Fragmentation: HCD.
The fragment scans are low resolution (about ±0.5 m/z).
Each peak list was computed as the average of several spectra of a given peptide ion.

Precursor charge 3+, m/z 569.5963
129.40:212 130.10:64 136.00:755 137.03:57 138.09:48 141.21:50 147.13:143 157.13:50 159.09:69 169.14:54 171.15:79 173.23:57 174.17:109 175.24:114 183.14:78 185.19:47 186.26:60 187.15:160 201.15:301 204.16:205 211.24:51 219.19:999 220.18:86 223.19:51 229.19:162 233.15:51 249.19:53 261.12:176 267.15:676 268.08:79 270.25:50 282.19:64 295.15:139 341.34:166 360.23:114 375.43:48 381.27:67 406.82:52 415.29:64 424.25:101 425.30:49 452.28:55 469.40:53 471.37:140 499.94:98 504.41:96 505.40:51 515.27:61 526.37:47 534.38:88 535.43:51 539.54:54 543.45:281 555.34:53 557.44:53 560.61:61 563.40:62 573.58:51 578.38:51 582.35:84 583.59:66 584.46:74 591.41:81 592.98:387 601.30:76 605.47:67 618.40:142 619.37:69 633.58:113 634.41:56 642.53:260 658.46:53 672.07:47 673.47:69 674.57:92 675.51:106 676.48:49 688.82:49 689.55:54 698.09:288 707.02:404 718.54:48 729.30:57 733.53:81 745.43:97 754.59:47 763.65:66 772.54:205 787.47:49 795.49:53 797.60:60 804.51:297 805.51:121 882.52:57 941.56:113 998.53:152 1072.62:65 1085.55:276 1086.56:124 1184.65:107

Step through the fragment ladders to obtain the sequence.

In neutral form, the 3+ precursor at m/z 569.5963 has a mass of 1705.767 Da.

y ions, from the C-terminus, starting at water plus a proton (19.018):
y1 147.13: +128.11 = K/Q
y2 204.16: +57.03 = G
y3 341.34: +137.18 = H
y4 504.41: +163.07 = Y
y5 618.40: +113.99 = N
y6 804.51: +186.11 = W
y7 941.56: +137.05 = H
y8 998.53: +56.97 = G
y9 1085.55: +87.02 = S
y10 1184.65: +99.10 = V
Going from the last y ion to the whole peptide (MH+): 522.12 = an unassigned stretch

In the b series, reading runs from the N-terminus and begins at a proton (1.007):
b2 295.15: +294.14 = a gap, perhaps F + F, or F + M(+15.99), or M + Y, or M(+15.99) + M(+15.99)
b3 424.25: +129.10 = E

From b 424.25, y 1184.65 and the neutral mass: 98.88 = V

Together the steps give [294.14]EVVSGHWNYHG(K/Q), with each open stretch written as its mass.

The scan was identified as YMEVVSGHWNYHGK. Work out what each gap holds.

YM accounts for the 294.14 gap (calc. 294.104).
Peptide mass: 1705.767 Da (calculated).

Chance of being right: 99%
Interpreted peaks: 130.10 -> y1-NH3, 136.00 -> Y immonium, 147.13 -> y1, 159.09 -> W immonium, 187.15 -> y2-NH3, 204.16 -> y2, 267.15 -> a2, 295.15 -> b2, 341.34 -> y3, 424.25 -> b3, 452.28 -> b8^2, 471.37 -> y7^2, 499.94 -> y8^2, 504.41 -> y4, 534.38 -> y9-H2O^2, 543.45 -> y9^2, 592.98 -> y10^2, 601.30 -> y5-NH3, 618.40 -> y5, 619.37 -> y5+i, 633.58 -> y11-H2O^2, 642.53 -> y11^2, 698.09 -> y12-H2O^2, 707.02 -> y12^2, 772.54 -> y13^2, 804.51 -> y6, 805.51 -> y6+i, 941.56 -> y7, 998.53 -> y8, 1085.55 -> y9, 1086.56 -> y9+i, 1184.65 -> y10